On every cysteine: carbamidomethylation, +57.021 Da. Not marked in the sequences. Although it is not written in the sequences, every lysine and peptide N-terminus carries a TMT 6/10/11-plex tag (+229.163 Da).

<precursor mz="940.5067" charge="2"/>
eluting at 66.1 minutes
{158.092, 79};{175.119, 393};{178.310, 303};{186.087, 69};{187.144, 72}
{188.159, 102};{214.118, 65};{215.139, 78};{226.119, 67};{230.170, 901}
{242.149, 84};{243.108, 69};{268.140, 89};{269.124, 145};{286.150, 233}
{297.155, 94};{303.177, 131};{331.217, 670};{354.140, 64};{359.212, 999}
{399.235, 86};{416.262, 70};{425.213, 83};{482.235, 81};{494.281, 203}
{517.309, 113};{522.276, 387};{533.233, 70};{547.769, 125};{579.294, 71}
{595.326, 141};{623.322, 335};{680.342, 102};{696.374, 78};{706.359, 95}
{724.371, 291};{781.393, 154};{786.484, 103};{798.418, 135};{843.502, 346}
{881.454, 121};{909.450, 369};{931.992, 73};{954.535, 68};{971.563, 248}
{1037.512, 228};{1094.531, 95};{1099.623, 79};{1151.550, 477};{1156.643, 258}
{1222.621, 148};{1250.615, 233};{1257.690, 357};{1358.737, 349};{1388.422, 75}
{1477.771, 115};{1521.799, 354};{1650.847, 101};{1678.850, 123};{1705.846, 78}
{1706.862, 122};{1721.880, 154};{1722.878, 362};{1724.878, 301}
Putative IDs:
#1 EYTTGQQGGVLTLQR (confidence 0.99)
Mods: only the fixed ones; Chemical formula: C78[13C]4H135N22[15N]O27; Monoisotopic mass: 1879.0002 Da; Intensity explained: 77%; Source protein: Meprin A subunit beta (Mep1b, Q61847); Protein positions: 362-376
Ions assigned: y1 (175.119); y2 (303.177); y3 (416.262); y4 (517.309); y7 (786.484); y8 (843.502); y9 (971.563); y10 (1099.623); y11 (1156.643); y12 (1257.690); y13 (1358.737); y14 (1521.799); b1 (359.212); b2 (522.276); b3 (623.322); b4 (724.371); b5 (781.393); b6 (909.450); b7 (1037.512); b8 (1094.531); b9 (1151.550); b10 (1250.615); y1-NH3 (158.092); y2-NH3 (286.150); y3-NH3 (399.235); y9-NH3 (954.535); b4-H2O (706.359); a1 (331.217); a2 (494.281); a3 (595.326); a4 (696.374); a6 (881.454); a10 (1222.621); prec-NH3²⁺ (931.992); internal GQ (186.087); internal LT-CO (187.144); internal GGV (214.118); internal LT (215.139); internal LQ (242.149); internal QGG (243.108); whole tag (230.170)

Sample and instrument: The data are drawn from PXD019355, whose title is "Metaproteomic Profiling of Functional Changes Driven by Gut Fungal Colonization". The analysed material came from Mus musculus. Digested with trypsin. Instrument and fragmentation method: Orbitrap Fusion Lumos, HCD.